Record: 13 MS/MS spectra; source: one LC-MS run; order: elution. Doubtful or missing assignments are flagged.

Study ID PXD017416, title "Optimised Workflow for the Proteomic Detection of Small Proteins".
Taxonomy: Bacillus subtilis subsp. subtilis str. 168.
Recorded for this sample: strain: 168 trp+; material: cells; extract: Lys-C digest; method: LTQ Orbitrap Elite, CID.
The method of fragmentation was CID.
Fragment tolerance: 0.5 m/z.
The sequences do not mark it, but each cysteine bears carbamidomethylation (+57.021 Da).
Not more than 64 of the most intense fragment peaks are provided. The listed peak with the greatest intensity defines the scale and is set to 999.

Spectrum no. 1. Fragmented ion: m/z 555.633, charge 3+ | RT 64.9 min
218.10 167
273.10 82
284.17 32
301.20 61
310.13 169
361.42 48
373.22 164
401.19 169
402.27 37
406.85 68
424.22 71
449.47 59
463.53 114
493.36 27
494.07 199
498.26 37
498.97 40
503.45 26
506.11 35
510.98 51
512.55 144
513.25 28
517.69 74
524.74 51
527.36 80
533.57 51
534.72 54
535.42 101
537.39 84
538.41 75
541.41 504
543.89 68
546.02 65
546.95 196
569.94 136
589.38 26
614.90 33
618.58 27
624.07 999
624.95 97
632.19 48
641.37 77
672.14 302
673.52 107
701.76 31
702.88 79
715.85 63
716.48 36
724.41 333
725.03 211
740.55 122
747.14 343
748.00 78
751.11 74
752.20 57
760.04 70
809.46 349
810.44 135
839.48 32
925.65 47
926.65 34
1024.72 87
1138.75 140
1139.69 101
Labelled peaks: 218.10 is y2, 463.53 is b8 2+, 493.36 is b5, 494.07 is y13 3+, 527.36 is y5, 569.94 is b10 2+, 618.58 is b11 2+, 641.37 is y6, 672.14 is y12 2+, 724.41 is b13 2+, 740.55 is y7 or y13 2+, 760.04 is b14 2+, 925.65 is b8, 926.65 is b8 13C, 1024.72 is b9, 1138.75 is b10, 1139.69 is b10 13C
Candidate: [Carbamyl]-AAHGLRYIVNPPDAK
Reliability: favoured

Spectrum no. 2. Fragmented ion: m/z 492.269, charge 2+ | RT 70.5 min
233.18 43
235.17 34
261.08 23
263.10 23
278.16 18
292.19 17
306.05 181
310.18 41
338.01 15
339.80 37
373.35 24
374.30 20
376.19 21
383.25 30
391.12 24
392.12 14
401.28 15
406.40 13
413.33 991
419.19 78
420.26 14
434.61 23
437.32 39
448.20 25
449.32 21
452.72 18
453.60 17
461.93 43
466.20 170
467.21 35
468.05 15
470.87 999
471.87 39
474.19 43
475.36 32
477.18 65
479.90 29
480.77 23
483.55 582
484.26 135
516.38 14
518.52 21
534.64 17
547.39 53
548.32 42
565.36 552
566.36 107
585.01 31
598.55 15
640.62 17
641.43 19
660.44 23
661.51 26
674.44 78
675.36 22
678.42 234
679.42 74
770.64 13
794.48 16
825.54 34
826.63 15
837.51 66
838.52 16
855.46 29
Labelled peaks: 306.05 is b2, 310.18 is y2, 391.12 is a3, 413.33 is y6 2+, 419.19 is b3, 420.26 is b3 13C, 466.20 is y3, 467.21 is y3 13C, 483.55 is parent-H2O 2+, 565.36 is y4, 566.36 is y4 13C, 660.44 is y5-H2O, 674.44 is b5, 675.36 is b5 13C, 678.42 is y5, 679.42 is y5 13C, 825.54 is y6, 826.63 is y6 13C, 837.51 is b6, 838.52 is b6 13C
Candidate: [Carbamyl]-DFIVRYK
Reliability: probable
Modifications: carbamylation on the N-terminus
From protein: Isoleucine--tRNA ligase (ileS, Q45477)
Residues: 75-81

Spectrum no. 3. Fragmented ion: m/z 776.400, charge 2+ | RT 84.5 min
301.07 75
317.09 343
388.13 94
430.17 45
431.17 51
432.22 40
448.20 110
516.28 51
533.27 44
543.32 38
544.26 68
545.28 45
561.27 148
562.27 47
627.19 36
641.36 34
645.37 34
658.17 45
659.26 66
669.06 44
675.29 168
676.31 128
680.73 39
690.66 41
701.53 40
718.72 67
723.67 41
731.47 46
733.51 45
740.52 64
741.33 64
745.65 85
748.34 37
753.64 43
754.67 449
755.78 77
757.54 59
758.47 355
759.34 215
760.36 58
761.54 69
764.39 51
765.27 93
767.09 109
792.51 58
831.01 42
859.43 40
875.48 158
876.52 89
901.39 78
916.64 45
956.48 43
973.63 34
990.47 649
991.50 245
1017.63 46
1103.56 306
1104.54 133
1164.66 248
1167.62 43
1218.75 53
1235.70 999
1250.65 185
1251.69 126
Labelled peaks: 317.09 is y3, 388.13 is y4, 561.27 is a6, 792.51 is y7, 916.64 is b8, 1017.63 is b9, 1164.66 is b10, 1167.62 is y10, 1218.75 is b11-NH3, 1235.70 is b11
Candidate: AAIEGFK[Carbamyl]RTFAPSN
Reliability: uncertain
Competing matches: [Carbamyl]-AAIEGFKRTFAPSN (outside chance)
From protein: ATP synthase subunit alpha (atpA, P37808)
Residues: 489-502

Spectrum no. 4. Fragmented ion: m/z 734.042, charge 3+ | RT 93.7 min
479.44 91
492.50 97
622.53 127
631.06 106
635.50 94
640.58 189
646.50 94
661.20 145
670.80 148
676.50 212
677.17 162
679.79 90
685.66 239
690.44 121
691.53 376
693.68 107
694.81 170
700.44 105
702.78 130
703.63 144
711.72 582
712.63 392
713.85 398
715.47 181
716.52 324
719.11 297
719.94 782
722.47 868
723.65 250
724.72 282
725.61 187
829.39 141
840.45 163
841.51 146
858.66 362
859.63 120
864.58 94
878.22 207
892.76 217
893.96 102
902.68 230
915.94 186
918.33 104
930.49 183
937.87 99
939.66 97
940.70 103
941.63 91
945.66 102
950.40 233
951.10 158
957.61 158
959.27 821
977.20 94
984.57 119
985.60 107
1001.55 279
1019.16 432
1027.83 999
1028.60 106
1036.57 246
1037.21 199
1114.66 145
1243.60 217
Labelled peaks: 622.53 is b11 2+ or y5-H2O, 640.58 is y5, 700.44 is b6, 711.72 is y6, 829.39 is b7, 858.66 is y7, 859.63 is y7 13C, 864.58 is y15 2+, 902.68 is b16 2+, 930.49 is b8, 939.66 is y8-H2O, 940.70 is y8-NH3, 957.61 is y8, 959.27 is b17 2+, 1001.55 is b9, 1027.83 is b18 2+, 1114.66 is b10, 1243.60 is b11
Candidate: [Carbamyl]-EGNERAETALEVFASRIHK
Reliability: favoured

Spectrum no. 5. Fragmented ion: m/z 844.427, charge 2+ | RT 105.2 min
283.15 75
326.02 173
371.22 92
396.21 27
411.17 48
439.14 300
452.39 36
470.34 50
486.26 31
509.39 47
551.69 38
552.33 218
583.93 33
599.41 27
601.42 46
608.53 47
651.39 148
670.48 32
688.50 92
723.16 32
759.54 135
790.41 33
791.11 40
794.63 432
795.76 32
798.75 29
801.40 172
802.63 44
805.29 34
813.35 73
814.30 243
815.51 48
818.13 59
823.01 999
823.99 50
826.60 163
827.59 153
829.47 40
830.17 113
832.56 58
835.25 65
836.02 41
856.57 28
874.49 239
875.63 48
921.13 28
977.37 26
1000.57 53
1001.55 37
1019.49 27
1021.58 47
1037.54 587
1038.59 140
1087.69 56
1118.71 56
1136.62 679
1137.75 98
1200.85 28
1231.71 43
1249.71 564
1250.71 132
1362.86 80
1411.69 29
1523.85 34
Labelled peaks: 326.02 is b3, 371.22 is y3, 411.17 is a4, 439.14 is b4, 452.39 is y4-H2O, 470.34 is y4, 552.33 is b5, 601.42 is y5, 651.39 is b6, 670.48 is y6-H2O, 688.50 is y6, 759.54 is y7, 794.63 is y14 2+, 814.30 is b7, 856.57 is y8-H2O, 874.49 is y8, 875.63 is y8 13C, 1000.57 is b9, 1001.55 is b9 13C, 1019.49 is y9-H2O, 1037.54 is y9, 1038.59 is y9 13C, 1087.69 is b10, 1118.71 is y10-H2O, 1136.62 is y10, 1137.75 is y10 13C, 1231.71 is y11-H2O, 1249.71 is y11, 1250.71 is y11 13C, 1362.86 is y12, 1523.85 is b14-H2O
Candidate: [Carbamyl]-GPQIIVYDASMVSHK
Reliability: probable
Modifications: carbamylation on the N-terminus
From protein: Putative aminopeptidase YsdC (ysdC, P94521)
Residues: 259-273

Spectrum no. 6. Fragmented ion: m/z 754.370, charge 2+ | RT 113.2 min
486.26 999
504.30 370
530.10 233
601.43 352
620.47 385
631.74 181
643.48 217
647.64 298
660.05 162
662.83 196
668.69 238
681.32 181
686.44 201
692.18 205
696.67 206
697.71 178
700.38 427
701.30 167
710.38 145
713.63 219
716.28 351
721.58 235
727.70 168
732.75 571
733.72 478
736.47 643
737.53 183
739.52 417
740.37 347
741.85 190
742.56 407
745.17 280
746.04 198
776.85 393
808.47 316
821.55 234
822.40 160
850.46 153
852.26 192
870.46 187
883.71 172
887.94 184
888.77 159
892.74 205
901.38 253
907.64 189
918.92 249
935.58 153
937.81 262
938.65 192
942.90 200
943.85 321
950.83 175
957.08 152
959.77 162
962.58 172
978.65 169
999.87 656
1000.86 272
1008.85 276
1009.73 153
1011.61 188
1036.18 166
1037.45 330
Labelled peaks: 601.43 is b5, 620.47 is y6, 700.38 is b6, 701.30 is b6 13C, 721.58 is y7, 808.47 is y8, 870.46 is b8-H2O, 907.64 is y9, 978.65 is y10
Candidate: [Carbamyl]-ELMLAVSTGSEAEK
Reliability: uncertain

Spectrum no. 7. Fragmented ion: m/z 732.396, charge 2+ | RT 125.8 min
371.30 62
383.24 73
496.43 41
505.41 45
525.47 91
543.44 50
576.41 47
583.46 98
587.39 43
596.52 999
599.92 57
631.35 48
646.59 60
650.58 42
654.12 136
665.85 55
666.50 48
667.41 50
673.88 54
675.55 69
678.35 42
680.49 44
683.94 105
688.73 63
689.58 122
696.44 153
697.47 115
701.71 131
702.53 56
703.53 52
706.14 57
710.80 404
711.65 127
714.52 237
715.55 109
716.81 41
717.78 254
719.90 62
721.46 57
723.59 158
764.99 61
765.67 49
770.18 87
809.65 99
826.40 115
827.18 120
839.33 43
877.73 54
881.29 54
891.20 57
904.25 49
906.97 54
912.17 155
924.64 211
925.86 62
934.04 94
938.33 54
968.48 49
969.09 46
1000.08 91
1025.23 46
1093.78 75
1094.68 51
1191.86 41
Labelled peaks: 496.43 is y4, 583.46 is y5, 596.52 is y11 2+, 654.12 is y12 2+, 696.44 is y6, 723.59 is parent-H2O 2+, 809.65 is y7, 924.64 is y8, 968.48 is b9, 1191.86 is y11
Candidate: [Carbamyl]-NDPGIDILSVIHK
Reliability: probable
Modifications: carbamylation on the N-terminus
From protein: Ribonuclease R (rnr, O32231)
Residues: 206-218

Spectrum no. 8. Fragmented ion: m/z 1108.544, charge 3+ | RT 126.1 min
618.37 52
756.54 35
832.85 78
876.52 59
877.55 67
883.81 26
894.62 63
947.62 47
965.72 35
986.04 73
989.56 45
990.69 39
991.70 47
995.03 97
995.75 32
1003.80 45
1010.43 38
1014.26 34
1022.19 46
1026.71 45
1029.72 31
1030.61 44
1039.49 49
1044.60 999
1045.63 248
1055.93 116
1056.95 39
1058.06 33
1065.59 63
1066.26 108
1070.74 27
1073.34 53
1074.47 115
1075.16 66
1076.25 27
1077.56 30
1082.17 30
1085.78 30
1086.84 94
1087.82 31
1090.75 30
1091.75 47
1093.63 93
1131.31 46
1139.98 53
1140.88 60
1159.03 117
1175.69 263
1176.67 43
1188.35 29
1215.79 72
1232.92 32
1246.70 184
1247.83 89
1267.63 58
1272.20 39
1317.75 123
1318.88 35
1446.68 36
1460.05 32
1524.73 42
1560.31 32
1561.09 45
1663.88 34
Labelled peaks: 618.37 is y5, 876.52 is b7-H2O, 877.55 is b7-NH3, 894.62 is b7, 947.62 is y8, 989.56 is b8-H2O, 1026.71 is y9-H2O, 1044.60 is y9, 1045.63 is y9 13C, 1074.47 is b19 2+, 1093.63 is a9, 1159.03 is y21 2+, 1175.69 is y10, 1176.67 is y10 13C, 1246.70 is y11, 1247.83 is y11 13C, 1317.75 is y12, 1318.88 is y12 13C, 1663.88 is b14
Candidate: QFETFQILNEKGEVVNEAAMPDLTDDQLK picked at isotope +1
Reliability: uncertain
Competing matches: QFETFQILNEKGEVVN[Deamidated]EAAMPDLTDDQLK (outside chance); QFETFQILN[Deamidated]EKGEVVNEAAMPDLTDDQLK (outside chance)
From protein: Pyruvate dehydrogenase E1 component subunit alpha (pdhA, P21881)
Residues: 22-50

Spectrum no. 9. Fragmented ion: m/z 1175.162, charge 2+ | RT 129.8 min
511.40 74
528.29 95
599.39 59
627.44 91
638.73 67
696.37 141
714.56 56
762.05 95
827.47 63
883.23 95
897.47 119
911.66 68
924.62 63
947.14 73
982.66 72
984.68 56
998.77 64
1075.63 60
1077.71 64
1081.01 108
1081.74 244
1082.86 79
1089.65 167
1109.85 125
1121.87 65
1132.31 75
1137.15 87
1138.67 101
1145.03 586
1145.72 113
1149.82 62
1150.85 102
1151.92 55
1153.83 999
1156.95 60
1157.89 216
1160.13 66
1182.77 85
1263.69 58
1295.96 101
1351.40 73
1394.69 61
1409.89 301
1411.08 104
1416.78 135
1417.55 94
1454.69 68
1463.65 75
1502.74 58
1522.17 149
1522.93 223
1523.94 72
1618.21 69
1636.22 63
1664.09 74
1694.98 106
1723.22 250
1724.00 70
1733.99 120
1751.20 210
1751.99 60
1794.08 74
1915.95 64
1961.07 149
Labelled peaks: 511.40 is b5-NH3, 528.29 is b5, 627.44 is b6, 696.37 is b7-H2O, 714.56 is b7, 827.47 is b8, 911.66 is y17 2+, 947.14 is y18 2+, 984.68 is y9, 1081.01 is y21-H2O 2+, 1081.74 is y10, 1082.86 is y10 13C, 1089.65 is y21 2+, 1149.82 is b11-H2O, 1150.85 is b11-NH3, 1151.92 is b11-NH3 13C, 1182.77 is y11, 1295.96 is y12, 1409.89 is y13, 1411.08 is y13 13C, 1522.17 is b14, 1522.93 is y14, 1523.94 is y14 13C, 1618.21 is y15-H2O, 1636.22 is y15, 1664.09 is b16, 1723.22 is y16, 1733.99 is b17-NH3, 1751.20 is b17, 1961.07 is b19
Candidate: [Carbamyl]-QVGEAVSILNLTPRAASPIIEK
Reliability: probable
Modifications: carbamylation on the N-terminus
From protein: Large ribosomal subunit protein uL22 (rplV, P42060)
Residues: 28-49

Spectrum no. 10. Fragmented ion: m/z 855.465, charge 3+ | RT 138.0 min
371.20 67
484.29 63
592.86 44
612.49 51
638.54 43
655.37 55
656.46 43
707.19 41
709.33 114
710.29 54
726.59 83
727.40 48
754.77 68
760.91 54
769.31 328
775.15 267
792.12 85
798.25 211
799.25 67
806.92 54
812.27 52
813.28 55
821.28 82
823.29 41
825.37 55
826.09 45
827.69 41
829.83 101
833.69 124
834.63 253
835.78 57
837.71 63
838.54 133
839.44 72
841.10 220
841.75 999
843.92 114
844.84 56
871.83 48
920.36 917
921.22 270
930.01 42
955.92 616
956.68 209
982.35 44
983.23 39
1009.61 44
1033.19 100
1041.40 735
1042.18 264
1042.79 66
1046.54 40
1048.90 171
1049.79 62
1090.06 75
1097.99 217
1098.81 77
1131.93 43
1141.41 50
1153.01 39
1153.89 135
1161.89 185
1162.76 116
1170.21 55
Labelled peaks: 371.20 is b3, 484.29 is b4, 612.49 is b10 2+, 655.37 is b5, 709.33 is b6-NH3, 710.29 is b6-NH3 13C, 769.31 is b19 3+, 775.15 is y19 3+, 792.12 is b13-H2O 2+, 798.25 is y13 2+, 920.36 is y15 2+, 955.92 is y16 2+, 1041.40 is y17 2+, 1097.99 is y18 2+, 1161.89 is y19 2+
Candidate: LEQIK[Carbamyl]APFPRITYDEAIEFLK
Reliability: uncertain

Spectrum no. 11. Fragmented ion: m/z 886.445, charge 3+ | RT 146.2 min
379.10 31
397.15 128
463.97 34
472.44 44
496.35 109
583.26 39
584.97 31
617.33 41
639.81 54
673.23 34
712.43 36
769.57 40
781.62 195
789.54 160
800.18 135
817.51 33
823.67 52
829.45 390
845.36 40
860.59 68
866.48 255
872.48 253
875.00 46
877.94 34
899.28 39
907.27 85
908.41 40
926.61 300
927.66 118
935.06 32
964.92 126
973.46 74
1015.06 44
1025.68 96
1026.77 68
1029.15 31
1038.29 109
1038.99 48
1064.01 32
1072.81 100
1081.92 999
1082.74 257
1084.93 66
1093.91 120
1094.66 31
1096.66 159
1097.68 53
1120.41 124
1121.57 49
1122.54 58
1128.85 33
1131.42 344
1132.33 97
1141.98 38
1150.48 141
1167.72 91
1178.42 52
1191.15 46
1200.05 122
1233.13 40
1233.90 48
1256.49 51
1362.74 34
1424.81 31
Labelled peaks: 379.10 is b3-H2O, 397.15 is b3, 463.97 is y8 2+, 472.44 is y4, 496.35 is b4, 583.26 is b5, 617.33 is b10 2+, 769.57 is y14 2+, 781.62 is b13 2+, 789.54 is y7, 800.18 is y21 3+ or b21 3+, 829.45 is y22 3+, 845.36 is b7, 866.48 is b15 2+, 907.27 is y16 2+, 926.61 is y8, 927.66 is y8 13C, 935.06 is b16 2+, 964.92 is y17 2+, 973.46 is b8, 1025.68 is y9, 1026.77 is y9 13C, 1038.29 is y18 2+, 1072.81 is y19-H2O 2+, 1081.92 is y19 2+, 1093.91 is b19 2+, 1096.66 is y10, 1097.68 is y10 13C, 1120.41 is b9, 1121.57 is b9 13C, 1131.42 is y20 2+, 1150.48 is b20 2+, 1167.72 is y11, 1200.05 is y21 2+ or b21 2+, 1362.74 is b11, 1424.81 is y13
Candidate: [Carbamyl]-ESHVSFDQFLEQAAVHSTELVLK
Reliability: probable
Modifications: carbamylation on the N-terminus
From protein: 5'-methylthioadenosine/S-adenosylhomocysteine nucleosidase (mtnN, O32028)
Residues: 203-225

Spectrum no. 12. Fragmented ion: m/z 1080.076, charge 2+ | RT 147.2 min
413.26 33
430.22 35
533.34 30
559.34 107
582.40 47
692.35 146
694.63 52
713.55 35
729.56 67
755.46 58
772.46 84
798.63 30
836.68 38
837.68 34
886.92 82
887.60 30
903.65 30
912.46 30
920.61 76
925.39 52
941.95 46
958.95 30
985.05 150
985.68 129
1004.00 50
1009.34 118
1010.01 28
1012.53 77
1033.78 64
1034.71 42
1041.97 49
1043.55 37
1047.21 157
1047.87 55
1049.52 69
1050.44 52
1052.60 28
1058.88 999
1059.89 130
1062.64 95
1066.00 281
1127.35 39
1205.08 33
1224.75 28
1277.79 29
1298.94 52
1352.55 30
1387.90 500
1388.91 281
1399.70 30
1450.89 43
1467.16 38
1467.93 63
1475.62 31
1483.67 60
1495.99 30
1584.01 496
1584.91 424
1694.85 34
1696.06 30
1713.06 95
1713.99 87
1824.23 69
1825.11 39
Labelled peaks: 559.34 is b4-NH3, 692.35 is y6, 694.63 is y13 2+, 755.46 is b6-NH3, 772.46 is b6, 903.65 is y8-NH3, 920.61 is y8, 985.05 is y18 2+, 1033.78 is y9, 1034.71 is y9 13C, 1387.90 is y13, 1388.91 is y13 13C, 1450.89 is b13-NH3, 1467.93 is b13, 1584.01 is y15, 1584.91 is y15 13C, 1713.06 is y16, 1713.99 is y16 13C
Candidate: [Carbamyl]-FKQEPVPSAVILDMLETAK
Reliability: uncertain

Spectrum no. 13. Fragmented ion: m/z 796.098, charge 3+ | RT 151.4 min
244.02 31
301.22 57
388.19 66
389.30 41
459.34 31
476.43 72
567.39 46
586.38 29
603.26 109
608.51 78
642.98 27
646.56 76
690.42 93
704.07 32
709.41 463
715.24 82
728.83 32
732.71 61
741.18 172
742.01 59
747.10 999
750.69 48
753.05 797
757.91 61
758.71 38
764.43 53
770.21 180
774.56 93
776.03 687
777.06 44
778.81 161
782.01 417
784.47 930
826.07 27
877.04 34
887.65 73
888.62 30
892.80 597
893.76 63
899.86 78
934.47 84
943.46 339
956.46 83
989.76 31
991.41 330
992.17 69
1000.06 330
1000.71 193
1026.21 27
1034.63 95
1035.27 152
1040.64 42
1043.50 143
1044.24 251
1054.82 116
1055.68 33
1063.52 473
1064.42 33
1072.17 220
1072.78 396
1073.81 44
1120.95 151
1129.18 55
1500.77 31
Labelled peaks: 244.02 is b2, 301.22 is b3, 388.19 is b4, 459.34 is y4-NH3, 476.43 is y4, 603.26 is b6, 608.51 is y11 2+, 646.56 is y6, 715.24 is y20 3+, 750.69 is b14 2+, 753.05 is y21 3+, 774.56 is y7, 778.81 is y14-H2O 2+ or y14-NH3 2+, 887.65 is y8, 888.62 is y8 13C, 892.80 is y16 2+, 934.47 is y17-NH3 2+ or y17-H2O 2+, 943.46 is y17 2+, 956.46 is b18 2+, 1034.63 is y19-H2O 2+, 1043.50 is y19 2+, 1072.17 is y20 2+, 1120.95 is b21 2+
Candidate: [Carbamyl]-SLGSNTPINMIRATLQGLSELK
Reliability: probable
Modifications: carbamylation on the N-terminus
From protein: Small ribosomal subunit protein uS5 (rpsE, P21467)
Residues: 127-148